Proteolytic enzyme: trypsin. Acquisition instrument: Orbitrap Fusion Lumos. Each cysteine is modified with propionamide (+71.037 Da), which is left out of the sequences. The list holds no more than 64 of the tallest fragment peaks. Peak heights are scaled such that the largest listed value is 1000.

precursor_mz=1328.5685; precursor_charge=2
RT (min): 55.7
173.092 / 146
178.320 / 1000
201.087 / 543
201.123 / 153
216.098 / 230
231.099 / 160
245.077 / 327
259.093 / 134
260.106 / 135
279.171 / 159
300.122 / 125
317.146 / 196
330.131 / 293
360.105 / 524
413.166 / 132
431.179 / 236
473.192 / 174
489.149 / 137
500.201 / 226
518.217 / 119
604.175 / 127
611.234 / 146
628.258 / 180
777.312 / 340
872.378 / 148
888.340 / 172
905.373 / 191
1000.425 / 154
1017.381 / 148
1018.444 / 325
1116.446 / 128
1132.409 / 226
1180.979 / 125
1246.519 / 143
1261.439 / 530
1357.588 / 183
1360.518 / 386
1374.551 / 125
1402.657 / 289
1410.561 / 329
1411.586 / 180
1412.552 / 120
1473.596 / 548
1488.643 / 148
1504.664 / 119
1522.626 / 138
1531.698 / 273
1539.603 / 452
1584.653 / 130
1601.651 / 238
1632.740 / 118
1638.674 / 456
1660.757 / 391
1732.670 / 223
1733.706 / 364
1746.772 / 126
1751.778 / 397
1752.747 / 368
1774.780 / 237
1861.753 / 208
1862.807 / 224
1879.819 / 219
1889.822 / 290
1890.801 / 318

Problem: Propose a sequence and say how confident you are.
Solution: {"AEETSQMQLVEREENDEDEDLF": "99%"}

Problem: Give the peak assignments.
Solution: 279.171 [y2], 1410.561 [y11], 1539.603 [y12], 1638.674 [y13], 1751.778 [y14], 1879.819 [y15], 201.087 [b2], 330.131 [b3], 431.179 [b4], 518.217 [b5], 777.312 [b7], 905.373 [b8], 1018.444 [b9], 1402.657 [b12], 1531.698 [b13], 1660.757 [b14], 1774.780 [b15], 1889.822 [b16], 1862.807 [y15-NH3], 413.166 [b4-H2O], 500.201 [b5-H2O], 628.258 [b6-H2O], 888.340 [b8-NH3], 1000.425 [b9-H2O], 1180.979 [b20-NH3++], 173.092 [a2], 216.098 [int SQ], 231.099 [int ET], 245.077 [int DE], 259.093 [int EE], 260.106 [int QM], 317.146 [int TSQ], 360.105 [int DED], 473.192 [int DEDL], 489.149 [int DEDE]

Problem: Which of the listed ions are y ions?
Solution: y2, y11, y12, y13, y14 and y15.

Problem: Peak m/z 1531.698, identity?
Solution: Assignment for m/z 1531.698: b13, i.e. the first 13 residues (AEETSQMQLVERE), charge 1+.

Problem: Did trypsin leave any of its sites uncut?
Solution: Yes; the enzyme missed 1, after R12.

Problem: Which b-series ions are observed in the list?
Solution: b2, b3, b4, b5, b7, b8, b9, b12, b13, b14, b15 and b16.